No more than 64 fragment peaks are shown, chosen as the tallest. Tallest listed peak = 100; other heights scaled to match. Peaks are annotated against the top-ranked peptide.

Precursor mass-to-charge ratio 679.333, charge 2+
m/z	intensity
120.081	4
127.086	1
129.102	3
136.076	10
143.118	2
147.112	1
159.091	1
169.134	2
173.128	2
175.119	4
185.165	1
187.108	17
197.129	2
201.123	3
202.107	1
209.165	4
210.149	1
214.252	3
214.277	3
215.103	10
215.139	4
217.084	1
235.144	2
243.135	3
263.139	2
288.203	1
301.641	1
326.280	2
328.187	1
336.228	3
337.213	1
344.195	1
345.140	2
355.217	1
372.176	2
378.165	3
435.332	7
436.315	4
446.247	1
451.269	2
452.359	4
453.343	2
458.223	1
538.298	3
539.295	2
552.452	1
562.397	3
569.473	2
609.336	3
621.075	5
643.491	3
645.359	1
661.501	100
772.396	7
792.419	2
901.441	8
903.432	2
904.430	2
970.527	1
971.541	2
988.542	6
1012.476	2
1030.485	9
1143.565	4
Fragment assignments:
m/z 136.076: immonium Y
m/z 175.119: y_1
m/z 187.108: a_2
m/z 215.103: b_2
m/z 288.203: y_2
m/z 328.187: b_3
m/z 372.176: int(LEE)
m/z 451.269: y_3
m/z 538.298: y_4
m/z 609.336: y_5
m/z 772.396: y_6
m/z 901.441: y_7
m/z 1012.476: y_8-H2O
m/z 1030.485: y_8
m/z 1143.565: y_9
Possible sequences:
  DVLEEYASYLR | 0.99
Elemental formula: C61H92N14O21; Share of listed intensity explained: 28%; Backbone bonds with an ion: 9 of 10; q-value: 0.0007; Neutral mass: 1356.651 Da; Order not fixed by the main ion series: D1-V2

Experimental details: Protease: trypsin. Data were collected with HCD fragmentation on Q Exactive HF.